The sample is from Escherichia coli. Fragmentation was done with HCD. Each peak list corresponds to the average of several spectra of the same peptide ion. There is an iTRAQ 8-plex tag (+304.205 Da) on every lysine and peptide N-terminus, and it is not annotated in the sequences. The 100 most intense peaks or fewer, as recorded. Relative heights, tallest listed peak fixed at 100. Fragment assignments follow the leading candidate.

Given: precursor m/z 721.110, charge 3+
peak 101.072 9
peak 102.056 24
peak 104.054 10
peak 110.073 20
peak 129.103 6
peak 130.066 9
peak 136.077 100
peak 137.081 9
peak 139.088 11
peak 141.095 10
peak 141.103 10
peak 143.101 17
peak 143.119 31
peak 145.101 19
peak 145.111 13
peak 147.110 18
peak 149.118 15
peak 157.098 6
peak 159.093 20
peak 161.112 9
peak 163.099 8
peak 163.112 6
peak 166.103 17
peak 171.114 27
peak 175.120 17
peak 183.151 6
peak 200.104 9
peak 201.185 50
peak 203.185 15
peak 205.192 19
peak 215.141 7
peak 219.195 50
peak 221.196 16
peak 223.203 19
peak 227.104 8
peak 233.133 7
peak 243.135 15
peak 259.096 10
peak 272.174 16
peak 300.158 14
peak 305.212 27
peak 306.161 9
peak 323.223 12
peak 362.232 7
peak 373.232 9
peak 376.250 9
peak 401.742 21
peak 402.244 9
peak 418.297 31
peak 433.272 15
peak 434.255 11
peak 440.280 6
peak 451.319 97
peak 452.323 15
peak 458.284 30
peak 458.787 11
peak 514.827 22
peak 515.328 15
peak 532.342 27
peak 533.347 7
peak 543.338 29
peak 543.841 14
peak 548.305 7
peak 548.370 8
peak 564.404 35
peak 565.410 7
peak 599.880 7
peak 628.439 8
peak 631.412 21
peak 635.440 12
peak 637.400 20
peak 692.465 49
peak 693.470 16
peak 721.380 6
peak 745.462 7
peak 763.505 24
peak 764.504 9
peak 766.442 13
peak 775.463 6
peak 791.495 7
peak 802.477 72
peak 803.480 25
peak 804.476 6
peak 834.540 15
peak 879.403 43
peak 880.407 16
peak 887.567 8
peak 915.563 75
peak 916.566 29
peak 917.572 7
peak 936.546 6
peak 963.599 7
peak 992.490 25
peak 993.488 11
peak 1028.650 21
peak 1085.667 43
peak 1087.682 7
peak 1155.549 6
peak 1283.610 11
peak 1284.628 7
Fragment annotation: 451.32 y1 +K, 564.40 y2 +L, 635.44 y3 +A, 692.47 y4 +G, 763.51 y5 +A, 834.54 y6 +A, 362.23 b1 +G, 433.27 b2 +A, 532.34 b3 +V, 631.41 b4 +V, 745.46 b6 +GG, 802.48 b7 +G, 915.56 b8 +L, 1028.65 b9 +L, 1085.67 b10 +G, 887.57 a8, 200.10 internal-AAG, 300.16 internal-GLE, 102.06 E immonium, 305.21 whole tag, 452.32 y1 isotope, 533.35 b3 isotope, 565.41 y2 isotope, 693.47 y4 isotope, 764.50 y5 isotope, 803.48 b7 isotope, 804.48 b7 2nd isotope, 916.57 b8 isotope, 917.57 b8 2nd isotope
ID: GAVVGGGLLGLEAAGALK, 99%
Mods: only the fixed ones | Chemical formula: C83[13C]14H169N25[15N]2O27 | Monoisotopic mass: 2160.3092 Da | Explained intensity: 39% | From protein: Nitrite reductase (NADH) large subunit (nirB, P08201) | Stretches of unproven order: L11-E12